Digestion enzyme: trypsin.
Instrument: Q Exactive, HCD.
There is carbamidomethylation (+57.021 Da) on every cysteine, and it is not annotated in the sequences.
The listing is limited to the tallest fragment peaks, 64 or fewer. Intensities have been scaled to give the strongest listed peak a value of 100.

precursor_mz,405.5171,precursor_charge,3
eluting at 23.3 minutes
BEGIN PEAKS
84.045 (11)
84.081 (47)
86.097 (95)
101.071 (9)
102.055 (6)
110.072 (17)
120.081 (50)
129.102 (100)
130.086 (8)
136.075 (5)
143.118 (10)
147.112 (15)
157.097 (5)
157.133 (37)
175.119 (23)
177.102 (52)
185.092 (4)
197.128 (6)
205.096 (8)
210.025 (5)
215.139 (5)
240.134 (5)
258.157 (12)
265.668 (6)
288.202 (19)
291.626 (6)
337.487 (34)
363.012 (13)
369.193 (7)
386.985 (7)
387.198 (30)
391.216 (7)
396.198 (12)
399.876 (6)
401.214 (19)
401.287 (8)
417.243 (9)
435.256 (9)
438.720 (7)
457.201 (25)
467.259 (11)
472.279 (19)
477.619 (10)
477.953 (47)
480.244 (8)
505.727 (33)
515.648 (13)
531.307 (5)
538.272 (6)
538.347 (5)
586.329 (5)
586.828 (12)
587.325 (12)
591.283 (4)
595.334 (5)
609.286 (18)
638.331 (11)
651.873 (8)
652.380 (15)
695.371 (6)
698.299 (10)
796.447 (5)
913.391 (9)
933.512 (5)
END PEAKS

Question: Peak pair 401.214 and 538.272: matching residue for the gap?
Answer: That is a gap of 137.058, so it matches histidine (H) (residue mass 137.059).

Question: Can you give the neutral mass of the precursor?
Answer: The expression (m/z − 1.00728) × 3 evaluates to 1213.529 Da.

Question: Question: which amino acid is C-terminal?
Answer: It is arginine (R).

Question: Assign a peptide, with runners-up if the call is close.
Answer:
1. GFPSQCHPER (0.99)

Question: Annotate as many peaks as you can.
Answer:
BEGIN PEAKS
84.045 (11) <Imm-E-H2O>
84.081 (47) <?>
86.097 (95) <?>
101.071 (9) <Imm-Q>
102.055 (6) <Imm-E>
110.072 (17) <Imm-H>
120.081 (50) <Imm-F>
129.102 (100) <?>
130.086 (8) <?>
136.075 (5) <?>
143.118 (10) <?>
147.112 (15) <?>
157.097 (5) <?>
157.133 (37) <?>
175.119 (23) <y1+>
177.102 (52) <a2+>
185.092 (4) <?>
197.128 (6) <?>
205.096 (8) <b2+>
210.025 (5) <?>
215.139 (5) <?>
240.134 (5) <?>
258.157 (12) <?>
265.668 (6) <?>
288.202 (19) <?>
291.626 (6) <?>
337.487 (34) <y8+++>
363.012 (13) <?>
369.193 (7) <?>
386.985 (7) <?>
387.198 (30) <?>
391.216 (7) <?>
396.198 (12) <?>
399.876 (6) <?>
401.214 (19) <y3+>
401.287 (8) <?>
417.243 (9) <?>
435.256 (9) <?>
438.720 (7) <?>
457.201 (25) <y7++>
467.259 (11) <?>
472.279 (19) <?>
477.619 (10) <?>
477.953 (47) <?>
480.244 (8) <?>
505.727 (33) <y8++>
515.648 (13) <?>
531.307 (5) <?>
538.272 (6) <y4+>
538.347 (5) <?>
586.329 (5) <?>
586.828 (12) <?>
587.325 (12) <?>
591.283 (4) <?>
595.334 (5) <?>
609.286 (18) <?>
638.331 (11) <?>
651.873 (8) <?>
652.380 (15) <?>
695.371 (6) <?>
698.299 (10) <y5+>
796.447 (5) <?>
913.391 (9) <y7+>
933.512 (5) <?>
END PEAKS